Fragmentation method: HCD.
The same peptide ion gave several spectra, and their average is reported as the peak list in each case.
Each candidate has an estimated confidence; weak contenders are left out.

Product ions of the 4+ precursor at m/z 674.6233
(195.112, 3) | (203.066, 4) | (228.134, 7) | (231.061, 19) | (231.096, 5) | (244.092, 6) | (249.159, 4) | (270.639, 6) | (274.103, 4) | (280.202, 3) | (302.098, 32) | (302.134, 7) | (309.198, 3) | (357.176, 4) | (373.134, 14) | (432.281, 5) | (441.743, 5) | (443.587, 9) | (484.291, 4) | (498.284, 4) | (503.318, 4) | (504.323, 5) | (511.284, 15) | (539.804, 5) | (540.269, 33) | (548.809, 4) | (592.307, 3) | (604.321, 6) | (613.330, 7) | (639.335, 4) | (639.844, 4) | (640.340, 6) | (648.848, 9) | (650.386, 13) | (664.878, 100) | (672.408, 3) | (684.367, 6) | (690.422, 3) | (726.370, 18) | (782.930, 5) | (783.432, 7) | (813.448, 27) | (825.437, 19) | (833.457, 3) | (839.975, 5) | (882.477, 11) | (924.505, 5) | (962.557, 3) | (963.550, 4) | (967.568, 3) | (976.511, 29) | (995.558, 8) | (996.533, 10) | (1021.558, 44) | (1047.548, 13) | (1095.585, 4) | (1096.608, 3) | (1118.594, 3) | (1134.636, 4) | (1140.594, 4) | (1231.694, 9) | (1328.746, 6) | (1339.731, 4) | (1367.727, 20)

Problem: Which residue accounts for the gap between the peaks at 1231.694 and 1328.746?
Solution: The two peaks differ by 97.052; this matches proline (P), residue mass 97.053.

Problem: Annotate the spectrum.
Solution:
540.269: y_4
270.639: y_4^2
639.335: y_5 +V
726.370: y_6 +S
825.437: y_7 +V
924.505: y_8 +V
1021.558: y_9 +P
511.284: y_9^2
1134.636: y_10 +L
1231.694: y_11 +P
1328.746: y_12 +P
664.878: y_12^2
443.587: y_12^3
228.134: b_2 +LN
357.176: b_3 +E
882.477: b_7
441.743: b_7^2
995.558: b_8 +L
498.284: b_8^2
1096.608: b_9 +T
548.809: b_9^2
613.330: b_10^2 +E
648.848: b_11^2 +A
1367.727: b_12 +A
684.367: b_12^2
539.804: b_9-H2O^2
604.321: b_10-H2O^2
639.844: b_11-H2O^2
640.340: b_11-NH3^2
967.568: a_8
1339.731: a_12
195.112: int(PP)
231.096: int(TE)
244.092: int(NE)
302.134: int(TEA)
504.323: int(PPLPV)

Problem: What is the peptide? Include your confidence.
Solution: LNELRQQLTEAAPPLPVVSVPHMR
Estimated probability: 99%

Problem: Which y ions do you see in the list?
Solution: y4, y5, y6, y7, y8, y9, y10, y11 and y12.

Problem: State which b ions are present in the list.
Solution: b2, b3, b7, b8, b9, b10, b11 and b12.